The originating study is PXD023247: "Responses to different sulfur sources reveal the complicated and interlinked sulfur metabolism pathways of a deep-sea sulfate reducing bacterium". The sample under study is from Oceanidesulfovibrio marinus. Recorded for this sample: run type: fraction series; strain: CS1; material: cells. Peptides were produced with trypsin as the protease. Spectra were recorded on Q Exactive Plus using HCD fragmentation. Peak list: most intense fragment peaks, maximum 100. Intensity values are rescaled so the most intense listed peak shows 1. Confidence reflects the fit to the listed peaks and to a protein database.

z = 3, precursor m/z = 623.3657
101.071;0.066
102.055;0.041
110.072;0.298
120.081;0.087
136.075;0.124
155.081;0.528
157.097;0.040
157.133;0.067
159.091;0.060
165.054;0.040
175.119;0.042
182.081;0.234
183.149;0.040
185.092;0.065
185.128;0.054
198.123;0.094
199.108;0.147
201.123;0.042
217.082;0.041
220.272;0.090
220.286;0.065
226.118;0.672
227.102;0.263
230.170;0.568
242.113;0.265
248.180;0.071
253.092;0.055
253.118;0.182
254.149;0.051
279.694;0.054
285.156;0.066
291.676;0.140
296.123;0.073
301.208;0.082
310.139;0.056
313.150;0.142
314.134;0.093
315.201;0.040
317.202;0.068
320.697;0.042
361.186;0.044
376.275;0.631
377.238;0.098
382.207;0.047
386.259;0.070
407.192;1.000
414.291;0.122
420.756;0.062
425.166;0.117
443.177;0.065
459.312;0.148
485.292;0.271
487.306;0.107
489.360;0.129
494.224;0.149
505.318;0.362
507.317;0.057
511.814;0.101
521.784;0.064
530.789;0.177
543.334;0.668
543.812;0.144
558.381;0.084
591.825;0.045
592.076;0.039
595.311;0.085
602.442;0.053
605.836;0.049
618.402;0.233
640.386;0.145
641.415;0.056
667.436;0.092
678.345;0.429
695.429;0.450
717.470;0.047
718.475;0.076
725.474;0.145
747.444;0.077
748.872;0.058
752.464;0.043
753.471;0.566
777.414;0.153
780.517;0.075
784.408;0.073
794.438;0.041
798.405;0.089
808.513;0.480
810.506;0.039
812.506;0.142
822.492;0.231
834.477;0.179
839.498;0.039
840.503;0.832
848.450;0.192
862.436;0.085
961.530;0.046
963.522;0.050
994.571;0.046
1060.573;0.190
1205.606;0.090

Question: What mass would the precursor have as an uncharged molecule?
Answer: 1867.075 Da, from (m/z − 1.00728) × 3.

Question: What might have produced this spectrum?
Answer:
#1 (tmt)-SPAPILPESELEK(tmt), very high

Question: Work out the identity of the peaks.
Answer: Imm-E = 102.055; cleaved tag = 230.170; int. PES-H2O = 296.123; int. PES = 314.134; b1 = 317.202; y1 = 376.275; a2 = 386.259; int. PESE = 443.177; b3 = 485.292; y2-H2O = 487.306; y2 = 505.318; y7-H2O++ = 521.784; y7++ = 530.789; y3 = 618.402; a5 = 667.436; b5 = 695.429; y4 = 747.444; a6 = 780.517; b6 = 808.513; y5 = 834.477; y6 = 963.522; y7 = 1060.573

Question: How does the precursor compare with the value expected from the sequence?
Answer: Error in ppm: +2.4 (calculated m/z 623.3642).

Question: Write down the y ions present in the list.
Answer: y1, y2, y3, y4, y5, y6 and y7.

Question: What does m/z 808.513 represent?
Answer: That's b6 at m/z 808.513, in other words the first 6 residues (SPAPIL), charge 1+.